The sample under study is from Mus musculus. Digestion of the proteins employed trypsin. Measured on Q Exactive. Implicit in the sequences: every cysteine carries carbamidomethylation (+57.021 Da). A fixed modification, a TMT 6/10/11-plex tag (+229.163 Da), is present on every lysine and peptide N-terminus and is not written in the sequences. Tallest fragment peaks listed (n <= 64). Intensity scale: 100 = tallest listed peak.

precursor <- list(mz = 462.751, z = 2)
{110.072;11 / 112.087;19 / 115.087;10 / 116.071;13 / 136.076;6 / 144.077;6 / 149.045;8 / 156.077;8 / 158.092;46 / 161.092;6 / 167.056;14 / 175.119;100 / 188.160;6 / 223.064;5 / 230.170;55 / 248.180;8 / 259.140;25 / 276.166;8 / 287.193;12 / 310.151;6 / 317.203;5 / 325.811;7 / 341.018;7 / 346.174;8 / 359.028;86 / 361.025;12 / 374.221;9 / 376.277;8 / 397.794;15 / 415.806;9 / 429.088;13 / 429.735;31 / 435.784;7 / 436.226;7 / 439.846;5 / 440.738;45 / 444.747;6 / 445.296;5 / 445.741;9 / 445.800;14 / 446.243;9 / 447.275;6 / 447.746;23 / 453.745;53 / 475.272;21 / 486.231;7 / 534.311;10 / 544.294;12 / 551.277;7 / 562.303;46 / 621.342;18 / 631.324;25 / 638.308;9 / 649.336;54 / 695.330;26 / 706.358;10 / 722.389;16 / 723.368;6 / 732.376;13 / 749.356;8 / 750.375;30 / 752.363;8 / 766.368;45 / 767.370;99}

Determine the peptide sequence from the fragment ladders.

The precursor ion (m/z 462.751, charge 2+) has a neutral mass of 923.487 Da.

y ladder as read from the C-terminus, with water plus a proton (19.018) as the base:
y1 175.119: +156.101 = R
y2 276.166: +101.047 = T
y? 551.277: +275.111 = possibly F + Q, or M(+15.99) + Q (order not shown)
y? 638.308: +87.031 = S
Last y ion to whole peptide (MH+): 286.19 = G with the terminal +229.16

Start at 1.007 (a proton) and follow the b series from the N-terminus:
b1 287.193: +286.186 = G with the terminal +229.16
b2 374.221: +87.028 = S
b3 475.272: +101.051 = T
b4 562.303: +87.031 = S
b5 649.336: +87.033 = S
b6 750.375: +101.039 = T
Gap from the last b ion to MH+ - H2O: 156.11 = R

Record: peptide GSTSSTR, matched; mass 923.488 Da, calculated.

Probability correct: 0.99
Identified fragments: imm(R-17) 112.09, y1-17 158.09, y1 175.12, intact tag 230.17, y2-17 259.14, y2 276.17, b1 287.19, y3-17 346.17, b2 374.22, a3 447.28, precursor-18^2 453.75, b3 475.27, a4 534.31, b4-18 544.29, y5 551.28, b4 562.30, a5 621.34, b5-18 631.32, y6 638.31, b5 649.34, a6 722.39, b6-18 732.38, b6 750.38